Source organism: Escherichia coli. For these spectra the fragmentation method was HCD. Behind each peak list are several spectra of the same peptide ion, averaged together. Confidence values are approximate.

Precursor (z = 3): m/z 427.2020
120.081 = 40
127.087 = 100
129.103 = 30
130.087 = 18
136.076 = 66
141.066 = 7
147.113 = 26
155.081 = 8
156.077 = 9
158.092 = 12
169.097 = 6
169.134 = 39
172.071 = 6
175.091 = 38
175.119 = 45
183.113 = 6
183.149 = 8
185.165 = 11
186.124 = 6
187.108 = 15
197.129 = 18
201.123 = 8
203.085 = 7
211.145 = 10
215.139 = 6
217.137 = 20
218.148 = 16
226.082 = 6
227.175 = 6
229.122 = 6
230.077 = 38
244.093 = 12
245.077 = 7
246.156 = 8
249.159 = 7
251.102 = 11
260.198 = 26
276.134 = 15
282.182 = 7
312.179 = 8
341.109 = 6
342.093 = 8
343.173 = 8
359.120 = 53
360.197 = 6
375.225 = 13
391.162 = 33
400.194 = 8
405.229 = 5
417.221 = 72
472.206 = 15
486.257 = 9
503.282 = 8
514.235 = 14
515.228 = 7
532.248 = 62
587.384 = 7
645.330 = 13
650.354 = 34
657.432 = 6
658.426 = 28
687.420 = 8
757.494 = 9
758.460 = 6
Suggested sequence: NDELYLDGNAR - near certain
Modified residues: none
Chemical formula: C53H82N16O21
Bond coverage: 9 of 10
Fragment assignments: 136.076: Imm-Y | 158.092: y1-NH3 | 175.119: y1 | 230.077: b2 | 246.156: y2 | 341.109: b3-H2O | 342.093: b3-NH3 | 343.173: y3-NH3 | 359.120: b3 | 360.197: y3 | 400.194: y4-NH3 | 417.221: y4 | 472.206: b4 | 514.235: y5-H2O | 532.248: y5 | 645.330: y6